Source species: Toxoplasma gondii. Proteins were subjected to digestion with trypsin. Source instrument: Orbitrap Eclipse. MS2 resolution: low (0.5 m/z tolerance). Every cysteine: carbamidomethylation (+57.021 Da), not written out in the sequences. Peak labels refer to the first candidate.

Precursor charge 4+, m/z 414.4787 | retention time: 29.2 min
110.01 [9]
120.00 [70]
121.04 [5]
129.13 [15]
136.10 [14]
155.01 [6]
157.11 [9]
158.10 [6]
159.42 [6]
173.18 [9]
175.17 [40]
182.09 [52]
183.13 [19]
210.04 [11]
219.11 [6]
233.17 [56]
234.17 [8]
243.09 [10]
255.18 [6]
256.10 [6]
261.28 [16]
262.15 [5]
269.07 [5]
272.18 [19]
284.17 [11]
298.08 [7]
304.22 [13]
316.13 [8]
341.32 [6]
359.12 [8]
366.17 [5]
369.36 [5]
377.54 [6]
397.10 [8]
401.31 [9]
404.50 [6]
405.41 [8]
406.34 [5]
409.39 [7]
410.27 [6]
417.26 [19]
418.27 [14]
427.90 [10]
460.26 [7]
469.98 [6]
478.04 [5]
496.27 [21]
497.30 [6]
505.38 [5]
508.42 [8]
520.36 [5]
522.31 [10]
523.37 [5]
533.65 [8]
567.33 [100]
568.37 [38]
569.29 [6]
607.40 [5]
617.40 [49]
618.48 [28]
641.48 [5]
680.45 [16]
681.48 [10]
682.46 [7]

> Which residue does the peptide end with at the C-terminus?
R (arginine).

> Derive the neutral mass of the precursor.
Computed: 1653.886 Da. Method: (m/z − 1.00728) × 4.

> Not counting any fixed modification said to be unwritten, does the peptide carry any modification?
None to report.

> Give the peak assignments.
175.17 y1 +R | 272.18 y2 +P | 359.12 y3 +S | 460.26 y4 +T | 401.31 y7^2 +VIE | 469.98 y8^2 +H | 397.10 y10^3 +YS | 427.90 b7^2 | 157.11 y1-H2O | 255.18 y2-NH3 | 110.01 immonium H | 136.10 immonium Y

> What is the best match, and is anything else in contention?
1) KLPQYSHVIETSPR 0.99

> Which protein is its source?
Zinc finger cdgsh type protein (TGME49_260870, A0A125YKJ5), residues 27 to 40.

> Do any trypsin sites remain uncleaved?
1, on the C-terminal side of K1.

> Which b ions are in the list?
b7.

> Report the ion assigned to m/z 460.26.
m/z: 460.26 | Ion: y4 | Description: the last 4 residues (TSPR), charge 1+